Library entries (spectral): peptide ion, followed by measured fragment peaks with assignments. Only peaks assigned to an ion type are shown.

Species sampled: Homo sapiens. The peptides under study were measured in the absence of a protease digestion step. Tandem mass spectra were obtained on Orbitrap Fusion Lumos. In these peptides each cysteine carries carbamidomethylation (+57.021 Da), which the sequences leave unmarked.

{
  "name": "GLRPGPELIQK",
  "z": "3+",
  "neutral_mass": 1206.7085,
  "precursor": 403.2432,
  "peakList": [[129.102, 48, "y1-H2O"], [143.118, 26, "a2"], [147.112, 13, "y1"], [257.160, 15, "y2-H2O"], [258.144, 35, "y2-NH3"], [275.170, 11, "y2"], [327.213, 23, "b3"], [364.220, 12, "y6++"], [388.255, 22, "y3"], [453.292, 21, "a5"], [481.287, 100, "b5"], [501.340, 21, "y4"], [612.370, 12, "y5-H2O"], [630.380, 10, "y5"], [679.386, 12, "a7"], [707.385, 39, "b7"], [1037.607, 23, "y9"]]
}
Assignment confidence: firm